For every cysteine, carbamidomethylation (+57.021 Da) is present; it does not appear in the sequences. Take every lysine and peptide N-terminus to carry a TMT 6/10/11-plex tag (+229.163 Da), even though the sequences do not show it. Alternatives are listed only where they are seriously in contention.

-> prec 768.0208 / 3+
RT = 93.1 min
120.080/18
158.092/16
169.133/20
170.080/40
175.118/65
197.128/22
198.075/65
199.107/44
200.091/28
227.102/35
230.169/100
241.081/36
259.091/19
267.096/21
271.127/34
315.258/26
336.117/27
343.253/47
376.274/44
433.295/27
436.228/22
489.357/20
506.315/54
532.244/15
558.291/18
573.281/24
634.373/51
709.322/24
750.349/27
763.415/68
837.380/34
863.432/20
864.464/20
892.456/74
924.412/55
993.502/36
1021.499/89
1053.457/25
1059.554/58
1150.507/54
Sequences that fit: {"IYQEEEMPESGAGSEFNR": 0.99}
Formula: C95[13C]4H149N24[15N]O36S
Theoretical neutral mass: 2301.0422 Da
Error: -0.7 ppm
Bonds covered: 13 of 17
Source protein: General transcription factor IIF subunit 1 (GTF2F1, P35269)
Location: 56-73
Neutral mass: 2301.041 Da
Peak annotations: y1 = 175.12; y3 = 436.23; y6 = 709.32; y8 = 837.38; y9 = 924.41; y10 = 1053.46; y11 = 1150.51; b1 = 343.25; b2 = 506.32; b3 = 634.37; b4 = 763.42; b5 = 892.46; b6 = 1021.50; y1-NH3 = 158.09; a1 = 315.26; a5 = 864.46; a6 = 993.50; int(PE-CO) = 199.11; int(PE) = 227.10; int(EE-H2O) = 241.08; int(EE) = 259.09; F immonium = 120.08; intact tag = 230.17

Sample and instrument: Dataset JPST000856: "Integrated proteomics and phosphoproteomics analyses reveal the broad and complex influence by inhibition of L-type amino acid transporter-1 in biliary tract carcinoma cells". Sample: Homo sapiens. Recorded for this sample: strain: HuCCT1; material: biliary tract cancer cells; extract: whole proteome. The protein sample was treated with trypsin for digestion. Mass spectrometer used: Q Exactive.